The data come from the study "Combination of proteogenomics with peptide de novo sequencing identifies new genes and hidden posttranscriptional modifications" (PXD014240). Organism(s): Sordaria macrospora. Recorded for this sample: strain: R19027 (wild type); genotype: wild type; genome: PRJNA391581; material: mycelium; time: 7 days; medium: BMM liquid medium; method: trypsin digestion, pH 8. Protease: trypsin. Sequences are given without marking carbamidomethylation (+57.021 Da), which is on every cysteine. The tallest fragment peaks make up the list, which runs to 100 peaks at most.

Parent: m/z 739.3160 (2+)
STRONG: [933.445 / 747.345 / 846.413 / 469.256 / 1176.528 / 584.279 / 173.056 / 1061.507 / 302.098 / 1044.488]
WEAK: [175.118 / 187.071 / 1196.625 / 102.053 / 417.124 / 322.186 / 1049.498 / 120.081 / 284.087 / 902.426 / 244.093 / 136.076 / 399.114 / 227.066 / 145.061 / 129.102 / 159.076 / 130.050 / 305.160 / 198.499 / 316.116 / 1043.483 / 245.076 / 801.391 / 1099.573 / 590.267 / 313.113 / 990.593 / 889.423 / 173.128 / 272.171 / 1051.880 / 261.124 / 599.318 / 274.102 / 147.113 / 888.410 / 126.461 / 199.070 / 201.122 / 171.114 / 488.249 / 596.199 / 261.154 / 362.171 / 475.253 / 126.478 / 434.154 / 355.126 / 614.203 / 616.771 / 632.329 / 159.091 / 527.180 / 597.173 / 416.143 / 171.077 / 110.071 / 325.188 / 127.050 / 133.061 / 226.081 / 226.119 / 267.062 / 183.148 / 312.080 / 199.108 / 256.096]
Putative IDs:
- DGEDQSVYDFFR (almost certain, 99%)
Molecular formula: C65H88N16O24 | Monoisotopic mass: 1476.6157 Da | Mass error: +1.2 ppm | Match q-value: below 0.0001 | Source protein: Protoporphyrinogen oxidase (SMACR_04608, A0A8S9A287) | Taxon: Sordaria macrospora | Observed mass: 1476.617 Da | Stretches of unproven order: D1-G2
Annotation: 120.081 = immonium F, 136.076 = immonium Y, 145.061 = a2, 159.076 = internal GE-CO, 173.056 = b2, 175.118 = y1, 187.071 = internal GE, 227.066 = internal ED-H2O, 244.093 = internal DQ, 245.076 = internal ED, 274.102 = a3, 284.087 = b3-H2O, 302.098 = b3, 305.160 = y2-NH3, 322.186 = y2, 399.114 = b4-H2O, 417.124 = b4, 469.256 = y3, 584.279 = y4, 614.203 = b6-H2O, 747.345 = y5, 846.413 = y6, 933.445 = y7, 1043.483 = y8-H2O, 1044.488 = y8-NH3, 1061.507 = y8, 1176.528 = y9